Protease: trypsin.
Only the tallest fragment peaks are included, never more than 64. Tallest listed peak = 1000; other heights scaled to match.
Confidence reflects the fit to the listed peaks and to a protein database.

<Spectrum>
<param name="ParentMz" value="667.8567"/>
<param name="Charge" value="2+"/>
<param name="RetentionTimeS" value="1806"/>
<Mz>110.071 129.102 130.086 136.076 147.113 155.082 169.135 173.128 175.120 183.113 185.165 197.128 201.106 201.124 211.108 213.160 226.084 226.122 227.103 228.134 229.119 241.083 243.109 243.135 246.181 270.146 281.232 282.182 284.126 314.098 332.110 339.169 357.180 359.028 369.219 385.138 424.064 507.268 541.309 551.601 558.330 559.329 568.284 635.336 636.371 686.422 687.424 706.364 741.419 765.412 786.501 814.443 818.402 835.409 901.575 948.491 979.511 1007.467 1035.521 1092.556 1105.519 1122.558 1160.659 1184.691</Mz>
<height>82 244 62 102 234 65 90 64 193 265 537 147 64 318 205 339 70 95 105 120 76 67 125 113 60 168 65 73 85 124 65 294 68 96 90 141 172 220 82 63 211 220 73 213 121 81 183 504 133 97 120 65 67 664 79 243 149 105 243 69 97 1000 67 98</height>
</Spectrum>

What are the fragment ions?
175.120 y1, 507.268 y4, 706.364 y6, 835.409 y7, 948.491 y8, 1035.521 y9, 1122.558 y10, 213.160 b2, 282.182 b3-H2O, 185.165 a2, 173.128 internal LS-CO, 183.113 internal LS-H2O, 201.124 internal LS, 243.135 internal LE

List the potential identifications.
VLSSLEAQGFQR
How sure: 99%